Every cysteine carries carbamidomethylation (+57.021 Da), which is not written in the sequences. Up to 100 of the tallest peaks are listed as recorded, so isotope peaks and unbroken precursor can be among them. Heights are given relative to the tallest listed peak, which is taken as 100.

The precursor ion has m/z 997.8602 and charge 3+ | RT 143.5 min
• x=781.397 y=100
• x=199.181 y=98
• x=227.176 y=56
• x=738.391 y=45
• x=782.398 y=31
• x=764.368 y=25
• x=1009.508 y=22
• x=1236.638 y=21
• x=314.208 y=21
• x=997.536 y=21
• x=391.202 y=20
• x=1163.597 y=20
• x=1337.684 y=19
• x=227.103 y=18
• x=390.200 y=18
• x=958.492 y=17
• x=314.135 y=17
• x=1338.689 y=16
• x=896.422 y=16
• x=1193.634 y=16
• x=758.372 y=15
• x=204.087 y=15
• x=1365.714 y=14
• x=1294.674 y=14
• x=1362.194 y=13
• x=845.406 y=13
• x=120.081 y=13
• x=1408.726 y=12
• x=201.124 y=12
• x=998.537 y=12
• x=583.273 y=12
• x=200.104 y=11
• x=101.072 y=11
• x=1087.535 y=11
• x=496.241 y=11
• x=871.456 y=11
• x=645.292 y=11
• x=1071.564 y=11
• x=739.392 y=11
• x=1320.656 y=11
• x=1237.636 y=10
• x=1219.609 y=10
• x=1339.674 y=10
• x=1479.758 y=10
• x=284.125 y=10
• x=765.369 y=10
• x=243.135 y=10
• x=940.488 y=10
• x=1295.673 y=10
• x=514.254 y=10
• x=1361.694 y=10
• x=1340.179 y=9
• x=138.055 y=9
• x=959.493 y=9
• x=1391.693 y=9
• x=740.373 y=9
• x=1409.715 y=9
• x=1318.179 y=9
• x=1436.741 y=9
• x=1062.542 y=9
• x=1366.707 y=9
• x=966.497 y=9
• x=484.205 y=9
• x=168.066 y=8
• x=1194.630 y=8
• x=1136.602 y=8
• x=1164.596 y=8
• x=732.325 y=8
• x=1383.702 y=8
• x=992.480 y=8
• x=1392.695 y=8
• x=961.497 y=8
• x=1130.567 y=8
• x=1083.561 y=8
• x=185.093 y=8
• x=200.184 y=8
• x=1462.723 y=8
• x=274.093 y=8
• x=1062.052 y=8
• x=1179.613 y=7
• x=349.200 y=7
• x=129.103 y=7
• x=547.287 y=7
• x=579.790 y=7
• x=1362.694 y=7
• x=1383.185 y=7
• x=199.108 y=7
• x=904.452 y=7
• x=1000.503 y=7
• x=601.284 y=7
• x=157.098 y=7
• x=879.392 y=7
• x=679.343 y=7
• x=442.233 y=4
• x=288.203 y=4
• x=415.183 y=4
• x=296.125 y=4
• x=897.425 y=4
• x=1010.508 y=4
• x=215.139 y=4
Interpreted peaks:
- 547.287: y4
- 781.397: y6
- 391.202: y6^2
- 896.422: y7
- 1009.508: y8
- 1179.613: y10
- 1236.638: y11
- 1337.684: y12
- 1408.726: y13
- 1479.758: y14
- 904.452: y17^2
- 1339.674: y25^2
- 1383.185: y26^2
- 227.176: b2
- 314.208: b3
- 958.492: b9
- 129.103: y1-H2O
- 764.368: y6-NH3
- 879.392: y7-NH3
- 992.480: y8-NH3
- 1219.609: y11-NH3
- 1320.656: y12-NH3
- 1391.693: y13-NH3
- 1462.723: y14-NH3
- 940.488: b9-H2O
- 199.181: a2
- 157.098: int SP-CO
- 185.093: int SP
- 199.108: int PE-CO
- 200.104: int AQ
- 201.124: int IS
- 215.139: int LE-CO
- 227.103: int PE
- 243.135: int LE
- 296.125: int SPE-H2O
- 314.135: int SPE
- 415.183: int PEST
- 442.233: int LEAQ
- 514.254: int PESTV
- 645.292: int PESTVM
- 101.072: imm(Q)
- 200.184: a2 13C
- 765.369: y6-NH3 13C
- 782.398: y6 13C
- 897.425: y7 13C
- 959.493: b9 13C
- 1010.508: y8 13C
- 1237.636: y11 13C
- 1338.689: y12 13C
- 1340.179: y25^2 13C
- 1392.695: y13-NH3 13C
Candidate peptides:
1. LISPESTVMLLEAQAATGGIIDPHRN(deam)EK - 0.98
Chemical formula: C129H215N35O44S; Calculated mass: 2990.5383 Da; Precursor error: +6.8 ppm; Intensity explained: 60%; Backbone bonds with an ion: 13 of 27; Measured neutral mass: 2990.559 Da; Order not shown by the fragments: P4-M9, E12-Q14, G19-I20, P23-H24, R25-K28

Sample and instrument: Sampled organism(s): Homo sapiens. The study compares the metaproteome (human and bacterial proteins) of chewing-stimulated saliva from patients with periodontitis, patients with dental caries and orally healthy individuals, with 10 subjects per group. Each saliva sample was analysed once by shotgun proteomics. Conditions of this sample: material: stimulated saliva; extract: LysC and trypsin digest; method: nano-LC C18 reversed phase, Q Exactive HF, top12 DDA HCD. Proteins were digested with trypsin. The spectra were recorded with HCD fragmentation.